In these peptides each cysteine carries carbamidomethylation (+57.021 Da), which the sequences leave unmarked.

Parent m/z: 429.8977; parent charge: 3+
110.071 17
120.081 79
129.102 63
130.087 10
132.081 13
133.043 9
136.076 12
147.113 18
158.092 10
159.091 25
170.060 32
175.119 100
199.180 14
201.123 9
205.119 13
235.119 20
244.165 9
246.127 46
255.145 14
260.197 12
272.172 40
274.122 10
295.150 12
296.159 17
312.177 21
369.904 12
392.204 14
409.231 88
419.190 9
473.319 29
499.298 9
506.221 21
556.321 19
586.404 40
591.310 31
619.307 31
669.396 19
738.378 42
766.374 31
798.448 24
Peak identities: 175.12 = y_1 +R, 312.18 = y_2 +H, 409.23 = y_3 +P, 205.12 = y_3²⁺, 419.19 = b_3 +MMR, 506.22 = b_4 +S, 619.31 = b_5 +I, 766.37 = b_6 +F, 158.09 = y_1-NH3, 295.15 = y_2-NH3, 392.20 = y_3-NH3, 591.31 = a_5, 738.38 = a_6, 201.12 = SI internal, 235.12 = PH internal, 110.07 = Imm-H, 120.08 = Imm-F
Peptide candidates:
1. MMRSIFLPHR (confident, 99%)
Elemental formula: C57H94N18O12S2 | Calculated monoisotopic mass: 1286.6740 Da | Precursor error: -2.1 ppm | Explained intensity: 53% | Cleavages seen: 7 of 9 | Precursor neutral mass: 1286.671 Da | Order not shown by the fragments: M1-R3

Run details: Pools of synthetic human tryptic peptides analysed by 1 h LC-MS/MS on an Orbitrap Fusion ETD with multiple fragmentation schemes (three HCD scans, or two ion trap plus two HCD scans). Experimental condition: run type: standard. Peptides were fragmented with HCD. The sample consists of synthetic peptides.